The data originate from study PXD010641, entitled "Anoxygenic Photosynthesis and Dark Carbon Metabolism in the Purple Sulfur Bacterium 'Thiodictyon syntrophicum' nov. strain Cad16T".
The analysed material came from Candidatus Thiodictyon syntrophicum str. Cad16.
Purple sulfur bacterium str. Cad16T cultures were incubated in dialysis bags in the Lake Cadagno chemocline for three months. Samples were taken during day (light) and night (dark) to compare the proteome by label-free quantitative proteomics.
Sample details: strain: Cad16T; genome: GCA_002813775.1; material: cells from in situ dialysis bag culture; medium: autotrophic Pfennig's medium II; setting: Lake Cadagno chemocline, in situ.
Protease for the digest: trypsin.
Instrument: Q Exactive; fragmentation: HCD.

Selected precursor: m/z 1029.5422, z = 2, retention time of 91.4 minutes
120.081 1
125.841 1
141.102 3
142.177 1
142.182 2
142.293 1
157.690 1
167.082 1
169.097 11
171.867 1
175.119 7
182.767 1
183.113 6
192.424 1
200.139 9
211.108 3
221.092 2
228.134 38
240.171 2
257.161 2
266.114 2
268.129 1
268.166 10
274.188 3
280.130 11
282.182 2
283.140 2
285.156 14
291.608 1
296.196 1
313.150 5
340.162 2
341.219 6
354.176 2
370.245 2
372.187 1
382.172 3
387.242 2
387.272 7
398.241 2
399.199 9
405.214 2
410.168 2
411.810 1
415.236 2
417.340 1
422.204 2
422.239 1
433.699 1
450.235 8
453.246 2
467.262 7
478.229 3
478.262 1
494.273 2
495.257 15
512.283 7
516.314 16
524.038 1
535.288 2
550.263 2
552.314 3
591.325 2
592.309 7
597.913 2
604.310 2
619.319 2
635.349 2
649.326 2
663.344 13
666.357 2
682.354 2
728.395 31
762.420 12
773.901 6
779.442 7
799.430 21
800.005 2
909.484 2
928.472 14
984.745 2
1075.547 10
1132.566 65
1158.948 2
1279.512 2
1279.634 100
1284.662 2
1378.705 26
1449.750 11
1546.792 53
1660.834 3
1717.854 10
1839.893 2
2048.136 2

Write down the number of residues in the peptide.
Residues: 19.

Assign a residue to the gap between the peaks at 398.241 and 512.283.
gap=114.042; residue=asparagine (N); residue mass=114.043

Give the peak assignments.
175.119 y1+ +R; 274.188 y2+ +V; 387.272 y3+ +I; 516.314 y4+ +E; 728.395 y6+ +PD; 799.430 y7+ +A; 928.472 y8+ +E; 1075.547 y9+ +F; 1132.566 y10+ +G; 1279.634 y11+ +F; 1378.705 y12+ +V; 1449.750 y13+ +A; 1546.792 y14+ +P; 773.901 y14++; 1660.834 y15+ +N; 1717.854 y16+ +G; 228.134 b2+ +LN; 341.219 b3+ +I; 398.241 b4+ +G; 512.283 b5+ +N; 779.442 b8+ +PAV; 257.161 y2-NH3+; 370.245 y3-NH3+; 211.108 b2-NH3+; 494.273 b5-H2O+; 495.257 b5-NH3+; 591.325 b6-H2O+; 592.309 b6-NH3+; 663.344 b7-NH3+; 762.420 b8-NH3+; 909.484 b9-NH3+; 200.139 a2+; 141.102 int PA-CO; 169.097 int PA; 268.166 int PAV; 283.140 int NPA; 285.156 int NIG; 340.162 int GNPA; 399.199 int NIGN; 415.236 int PAVF; 120.081 imm. F

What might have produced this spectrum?
#1 LNIGNPAVFGFEAPDEIVR (0.99)

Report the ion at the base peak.
m/z 1279.634 corresponds to y11+, i.e. the last 11 residues (FGFEAPDEIVR), charge 1+.